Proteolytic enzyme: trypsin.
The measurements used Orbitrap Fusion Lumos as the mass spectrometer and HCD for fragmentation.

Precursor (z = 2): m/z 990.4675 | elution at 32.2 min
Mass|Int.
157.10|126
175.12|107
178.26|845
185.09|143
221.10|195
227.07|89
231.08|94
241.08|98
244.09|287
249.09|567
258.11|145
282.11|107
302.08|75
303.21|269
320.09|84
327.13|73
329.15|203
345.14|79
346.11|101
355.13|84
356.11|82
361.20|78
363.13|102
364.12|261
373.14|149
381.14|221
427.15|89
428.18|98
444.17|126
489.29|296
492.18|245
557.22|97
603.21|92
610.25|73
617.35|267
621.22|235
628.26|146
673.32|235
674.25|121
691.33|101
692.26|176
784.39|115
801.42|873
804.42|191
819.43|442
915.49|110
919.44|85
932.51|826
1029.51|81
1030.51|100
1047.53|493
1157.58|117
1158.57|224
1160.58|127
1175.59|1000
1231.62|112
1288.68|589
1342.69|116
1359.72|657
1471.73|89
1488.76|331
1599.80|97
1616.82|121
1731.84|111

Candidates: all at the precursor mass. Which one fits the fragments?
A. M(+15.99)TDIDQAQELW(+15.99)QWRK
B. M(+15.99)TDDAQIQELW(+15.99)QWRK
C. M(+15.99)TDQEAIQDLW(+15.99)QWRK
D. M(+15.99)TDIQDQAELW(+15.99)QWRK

C fits best. The b and y ions that match come to 9 for A, 9 for B, 17 for C and 9 for D.

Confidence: 90%
Assigned peaks:
- y8, 1175.59
- y6, 932.51
- y10, 1359.72
- y9, 1288.68
- b2, 249.09
- y7, 1047.53
- y5, 819.43
- y11, 1488.76
- y3, 489.29
- DQ internal, 244.09
- y2, 303.21
- y4, 617.35
- b3, 364.12
- b4, 492.18
- b5, 621.22
- W(+15.99)QWR internal, 673.32
- y8-NH3, 1158.57
- QEA internal, 329.15
- a2, 221.10
- b6, 692.26
- DQE internal, 373.14
- b6-CH4SO, 628.26
- QE internal, 258.11
- b2-CH4SO, 185.09
- DQEA internal, 444.17
- y12, 1616.82
- b6-H2O, 674.25
- y8-H2O, 1157.58
- y10-NH3, 1342.69
- y13, 1731.84
- y6-NH3, 915.49
- b3-H2O, 346.11
- y7-NH3, 1030.51
- b4-CH4SO, 428.18
- y12-NH3, 1599.80
- b5-CH4SO, 557.22
- b2-H2O, 231.08
- b5-H2O, 603.21
- y11-NH3, 1471.73
- DQE-H2O internal, 355.13
- TDQ internal, 345.14
- TDQ-H2O internal, 327.13